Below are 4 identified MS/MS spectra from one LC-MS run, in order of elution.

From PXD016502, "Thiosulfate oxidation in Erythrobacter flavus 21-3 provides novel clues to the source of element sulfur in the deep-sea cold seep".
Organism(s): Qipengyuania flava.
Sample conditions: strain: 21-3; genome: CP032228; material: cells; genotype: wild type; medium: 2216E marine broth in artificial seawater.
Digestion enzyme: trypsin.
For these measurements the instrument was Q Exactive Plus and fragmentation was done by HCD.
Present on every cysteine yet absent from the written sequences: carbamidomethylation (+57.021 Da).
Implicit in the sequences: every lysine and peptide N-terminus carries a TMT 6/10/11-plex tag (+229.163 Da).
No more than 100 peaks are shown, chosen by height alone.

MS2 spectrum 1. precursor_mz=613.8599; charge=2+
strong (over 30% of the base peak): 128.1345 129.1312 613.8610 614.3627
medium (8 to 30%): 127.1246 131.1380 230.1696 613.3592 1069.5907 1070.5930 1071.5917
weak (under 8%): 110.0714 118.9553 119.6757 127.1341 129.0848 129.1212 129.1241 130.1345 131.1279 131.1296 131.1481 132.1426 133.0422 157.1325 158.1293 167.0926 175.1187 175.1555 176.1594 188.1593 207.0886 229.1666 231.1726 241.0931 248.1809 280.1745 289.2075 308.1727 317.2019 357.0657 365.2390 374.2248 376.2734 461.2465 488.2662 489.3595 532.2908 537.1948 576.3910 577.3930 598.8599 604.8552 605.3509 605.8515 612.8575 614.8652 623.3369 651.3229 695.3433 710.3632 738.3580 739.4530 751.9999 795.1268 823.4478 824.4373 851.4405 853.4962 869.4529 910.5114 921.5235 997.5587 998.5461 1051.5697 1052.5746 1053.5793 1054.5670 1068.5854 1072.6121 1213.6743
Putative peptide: SGNYSIK (very high, 99%)
Source protein: Biotin carboxylase (accC, A0A3T1CHK6)
Interpreted peaks: 127.1246 [reporter ion] | 127.1341 [reporter ion] | 128.1345 [reporter ion] | 129.1241 [reporter ion] | 129.1312 [reporter ion] | 130.1345 [reporter ion] | 131.1380 [reporter ion] | 131.1481 [reporter ion] | 132.1426 [reporter ion M+1] | 230.1696 [tag ion] | 231.1726 [tag ion M+1] | 289.2075 [a1] | 317.2019 [b1] | 374.2248 [b2] | 376.2734 [y1] | 488.2662 [b3] | 489.3595 [y2] | 576.3910 [y3] | 577.3930 [y3 M+1] | 604.8552 [p-H2O++] | 605.3509 [p-NH3++] | 605.8515 [p-NH3++ M+1] | 613.8610 [p++] | 614.3627 [p++ M+1] | 614.8652 [p++ M+2] | 623.3369 [a4] | 651.3229 [b4] | 710.3632 [a5] | 738.3580 [b5] | 739.4530 [y4] | 823.4478 [a6] | 851.4405 [b6] | 853.4962 [y5] | 910.5114 [y6]

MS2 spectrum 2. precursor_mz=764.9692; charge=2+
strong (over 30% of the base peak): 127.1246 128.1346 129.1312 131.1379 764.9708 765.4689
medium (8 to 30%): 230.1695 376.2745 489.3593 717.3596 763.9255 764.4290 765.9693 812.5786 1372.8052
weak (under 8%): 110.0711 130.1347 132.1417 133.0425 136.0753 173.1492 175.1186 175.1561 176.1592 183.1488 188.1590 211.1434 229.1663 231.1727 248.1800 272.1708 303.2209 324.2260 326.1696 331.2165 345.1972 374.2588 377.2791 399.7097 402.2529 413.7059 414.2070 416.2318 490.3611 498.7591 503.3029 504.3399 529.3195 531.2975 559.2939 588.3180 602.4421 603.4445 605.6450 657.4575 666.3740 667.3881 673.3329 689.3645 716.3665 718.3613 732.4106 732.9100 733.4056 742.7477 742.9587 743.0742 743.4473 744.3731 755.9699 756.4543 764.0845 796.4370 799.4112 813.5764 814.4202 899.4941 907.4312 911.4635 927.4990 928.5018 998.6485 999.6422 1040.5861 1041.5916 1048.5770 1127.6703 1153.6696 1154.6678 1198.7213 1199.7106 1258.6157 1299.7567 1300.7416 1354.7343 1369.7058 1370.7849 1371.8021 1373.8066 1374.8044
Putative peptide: TAEGEPIIIK (very high, 99%)
Interpreted peaks: 127.1246 [reporter ion] | 128.1346 [reporter ion] | 129.1312 [reporter ion] | 130.1347 [reporter ion] | 131.1379 [reporter ion] | 132.1417 [reporter ion M+1] | 183.1488 [int(PI-CO)] | 211.1434 [int(PI)] | 230.1695 [tag ion] | 231.1727 [tag ion M+1] | 303.2209 [a1] | 324.2260 [int(PII)] | 331.2165 [b1] | 374.2588 [a2] | 376.2745 [y1] | 377.2791 [y1 M+1] | 402.2529 [b2] | 489.3593 [y2] | 490.3611 [y2 M+1] | 503.3029 [a3] | 531.2975 [b3] | 588.3180 [b4] | 602.4421 [y3] | 603.4445 [y3 M+1] | 689.3645 [a5] | 717.3596 [b5] | 718.3613 [b5 M+1] | 755.9699 [p-H2O++] | 756.4543 [p-NH3++] | 764.9708 [p++] | 765.4689 [p++ M+1] | 765.9693 [p++ M+2] | 812.5786 [y5] | 813.5764 [y5 M+1] | 814.4202 [b6] | 927.4990 [b7] | 928.5018 [b7 M+1] | 998.6485 [y7] | 1040.5861 [b8] | 1041.5916 [b8 M+1] | 1127.6703 [y8] | 1153.6696 [b9] | 1154.6678 [b9 M+1] | 1198.7213 [y9]
Probably mixed in: GELHCIGATTLDEYQK (3+), giving 416.2318 [b2] | 529.3195 [b3] | 666.3740 [b4] | 796.4370 [y4] | 911.4635 [y5]

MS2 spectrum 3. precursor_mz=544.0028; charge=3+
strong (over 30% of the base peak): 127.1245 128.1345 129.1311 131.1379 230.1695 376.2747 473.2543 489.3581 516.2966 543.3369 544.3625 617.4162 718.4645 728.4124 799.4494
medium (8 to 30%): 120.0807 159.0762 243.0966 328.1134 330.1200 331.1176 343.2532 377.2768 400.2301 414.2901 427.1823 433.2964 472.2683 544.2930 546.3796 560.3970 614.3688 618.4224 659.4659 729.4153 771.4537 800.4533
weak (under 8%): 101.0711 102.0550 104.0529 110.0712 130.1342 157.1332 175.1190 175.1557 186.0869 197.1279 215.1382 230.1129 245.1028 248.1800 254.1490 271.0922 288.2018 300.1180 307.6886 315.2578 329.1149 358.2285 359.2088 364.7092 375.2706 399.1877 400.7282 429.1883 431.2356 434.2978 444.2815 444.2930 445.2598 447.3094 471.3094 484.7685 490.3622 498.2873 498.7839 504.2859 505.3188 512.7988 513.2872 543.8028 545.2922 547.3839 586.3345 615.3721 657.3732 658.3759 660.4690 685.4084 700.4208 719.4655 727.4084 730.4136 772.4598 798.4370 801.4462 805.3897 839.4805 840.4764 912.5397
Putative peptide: LAEANALTGALK (very high, 99%)
Source protein: Ribonuclease R (rnr, A0A3T1CJ45)
Interpreted peaks: 102.0550 [immonium E] | 127.1245 [reporter ion] | 128.1345 [reporter ion] | 129.1311 [reporter ion] | 130.1342 [reporter ion] | 131.1379 [reporter ion] | 230.1129 [int(TGA)] | 230.1695 [tag ion] | 315.2578 [a1] | 343.2532 [b1] | 376.2747 [y1] | 377.2768 [y1 M+1] | 414.2901 [b2] | 489.3581 [y2] | 490.3622 [y2 M+1] | 560.3970 [y3] | 614.3688 [b4] | 615.3721 [b4 M+1] | 617.4162 [y4] | 618.4224 [y4 M+1] | 700.4208 [a5] | 718.4645 [y5] | 719.4655 [y5 M+1] | 728.4124 [b5] | 729.4153 [b5 M+1] | 730.4136 [b5 M+2] | 771.4537 [a6] | 772.4598 [a6 M+1] | 799.4494 [b6] | 800.4533 [b6 M+1] | 912.5397 [b7]

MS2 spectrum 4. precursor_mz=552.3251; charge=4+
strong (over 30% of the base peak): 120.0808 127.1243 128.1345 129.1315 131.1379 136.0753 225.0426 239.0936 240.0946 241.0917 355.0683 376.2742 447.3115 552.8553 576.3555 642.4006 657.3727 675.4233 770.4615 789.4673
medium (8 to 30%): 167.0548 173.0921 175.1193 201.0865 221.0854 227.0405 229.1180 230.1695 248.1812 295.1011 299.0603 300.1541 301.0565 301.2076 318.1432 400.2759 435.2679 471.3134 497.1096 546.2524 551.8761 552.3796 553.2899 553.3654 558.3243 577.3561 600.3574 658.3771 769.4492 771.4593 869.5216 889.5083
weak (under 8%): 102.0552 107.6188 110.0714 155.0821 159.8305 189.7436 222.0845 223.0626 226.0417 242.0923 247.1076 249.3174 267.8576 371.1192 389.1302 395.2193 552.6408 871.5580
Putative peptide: AVAEGIVYTALDVVEAK (very high, 99%)
Source protein: Small ribosomal subunit protein uS7 (rpsG, A0A222EY10)
Interpreted peaks: 102.0552 [immonium E] | 127.1243 [reporter ion] | 128.1345 [reporter ion] | 129.1315 [reporter ion] | 131.1379 [reporter ion] | 136.0753 [immonium Y] | 155.0821 [int(TA-H2O)] | 173.0921 [int(TA)] | 201.0865 [int(AE)] | 229.1180 [int(LD)] | 230.1695 [tag ion] | 300.1541 [int(VAE)] | 301.2076 [b1] | 376.2742 [y1] | 400.2759 [b2] | 447.3115 [y2] | 471.3134 [b3] | 576.3555 [y3] | 577.3561 [y3 M+1] | 600.3574 [b4] | 657.3727 [b5] | 658.3771 [b5 M+1] | 675.4233 [y4] | 770.4615 [b6] | 771.4593 [b6 M+1] | 869.5216 [b7] | 889.5083 [y6]